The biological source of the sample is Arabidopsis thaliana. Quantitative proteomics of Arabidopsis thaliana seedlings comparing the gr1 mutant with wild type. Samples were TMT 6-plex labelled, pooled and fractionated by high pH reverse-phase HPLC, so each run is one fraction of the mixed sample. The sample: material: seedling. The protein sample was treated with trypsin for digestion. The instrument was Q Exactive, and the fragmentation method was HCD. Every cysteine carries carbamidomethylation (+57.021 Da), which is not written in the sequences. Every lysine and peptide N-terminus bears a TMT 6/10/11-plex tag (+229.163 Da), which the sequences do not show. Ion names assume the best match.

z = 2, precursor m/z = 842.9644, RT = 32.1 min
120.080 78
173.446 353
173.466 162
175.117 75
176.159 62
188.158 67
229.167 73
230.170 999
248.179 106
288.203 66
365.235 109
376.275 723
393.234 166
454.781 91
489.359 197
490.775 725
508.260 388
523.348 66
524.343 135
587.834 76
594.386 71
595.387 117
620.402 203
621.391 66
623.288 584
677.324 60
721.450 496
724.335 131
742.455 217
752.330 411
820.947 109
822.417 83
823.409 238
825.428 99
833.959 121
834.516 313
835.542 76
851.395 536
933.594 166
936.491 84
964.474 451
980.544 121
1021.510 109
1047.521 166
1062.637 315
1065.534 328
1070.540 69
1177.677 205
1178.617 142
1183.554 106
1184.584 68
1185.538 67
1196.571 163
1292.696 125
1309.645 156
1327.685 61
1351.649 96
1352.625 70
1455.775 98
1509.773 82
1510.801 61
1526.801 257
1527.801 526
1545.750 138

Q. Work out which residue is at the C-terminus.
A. Lysine (K).

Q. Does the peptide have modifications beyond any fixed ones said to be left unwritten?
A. No modifications to list.

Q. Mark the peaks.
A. 376.275 = y1 | 489.359 = y2 | 620.402 = y3 | 721.450 = y4 | 834.516 = y5 | 933.594 = y6 | 1062.637 = y7 | 1177.677 = y8 | 1292.696 = y9 | 393.234 = b1 | 508.260 = b2 | 623.288 = b3 | 752.330 = b4 | 851.395 = b5 | 964.474 = b6 | 1065.534 = b7 | 1196.571 = b8 | 1309.645 = b9 | 1047.521 = b7-H2O | 365.235 = a1 | 724.335 = a4 | 936.491 = a6 | 833.959 = prec-H2O^2 | 230.170 = tag ion

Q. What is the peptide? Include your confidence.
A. YDDEVITMLK
Confidence: 0.99

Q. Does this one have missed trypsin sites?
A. None.